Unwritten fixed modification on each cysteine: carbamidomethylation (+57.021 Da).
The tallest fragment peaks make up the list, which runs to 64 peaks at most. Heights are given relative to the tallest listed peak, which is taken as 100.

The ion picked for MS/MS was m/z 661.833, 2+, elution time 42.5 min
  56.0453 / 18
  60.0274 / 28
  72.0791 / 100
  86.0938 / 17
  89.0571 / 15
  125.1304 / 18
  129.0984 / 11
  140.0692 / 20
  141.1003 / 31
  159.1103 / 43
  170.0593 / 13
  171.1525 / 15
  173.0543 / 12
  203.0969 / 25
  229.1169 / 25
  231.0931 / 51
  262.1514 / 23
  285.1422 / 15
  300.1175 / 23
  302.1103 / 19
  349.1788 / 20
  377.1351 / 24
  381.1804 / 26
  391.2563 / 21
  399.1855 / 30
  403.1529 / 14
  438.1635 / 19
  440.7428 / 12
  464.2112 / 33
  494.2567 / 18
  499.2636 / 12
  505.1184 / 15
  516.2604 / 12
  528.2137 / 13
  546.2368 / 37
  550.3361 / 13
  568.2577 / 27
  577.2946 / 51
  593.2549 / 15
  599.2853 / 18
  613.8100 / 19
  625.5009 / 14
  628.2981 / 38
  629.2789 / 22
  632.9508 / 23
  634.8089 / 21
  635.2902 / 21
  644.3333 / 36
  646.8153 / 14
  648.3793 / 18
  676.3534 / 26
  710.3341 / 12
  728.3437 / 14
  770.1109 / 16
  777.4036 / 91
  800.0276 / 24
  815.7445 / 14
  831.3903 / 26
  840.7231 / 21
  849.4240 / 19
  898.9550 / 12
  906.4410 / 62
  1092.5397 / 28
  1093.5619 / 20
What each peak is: 262.1514 is y2 | 349.1788 is y3 | 464.2112 is y4 | 577.2946 is y5 | 676.3534 is y6 | 777.4036 is y7 | 906.4410 is y8 | 1092.5397 is y10 | 231.0931 is b2 | 546.2368 is b5 | 494.2567 is y9-H2O²⁺ | 300.1175 is b3-H2O | 399.1855 is b4-H2O | 629.2789 is b6-H2O | 728.3437 is b7-H2O | 203.0969 is a2 | 229.1169 is int. VE | 72.0791 is V immonium | 86.0938 is L/I immonium
Call: ETSVETVLDSSR (90%)
Mods: none | Molecular formula: C53H91N15O24 | Calculated monoisotopic mass: 1321.6361 Da | Share of listed intensity explained: 44% | Bonds covered: 8 of 11 | From protein: NECAP PHear domain-containing protein (L484_005644, W9RFB8) | Location: 82-93

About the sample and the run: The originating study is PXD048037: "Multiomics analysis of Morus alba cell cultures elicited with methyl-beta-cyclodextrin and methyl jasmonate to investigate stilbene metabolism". The sample was sourced from Morus alba. Experimental condition: material: suspension culture cells; extract: total protein, phenol extraction, tryptic digest. Proteins were subjected to digestion with trypsin. Fragment spectra were generated by CID and measured on 6550 iFunnel Q-TOF LC/MS.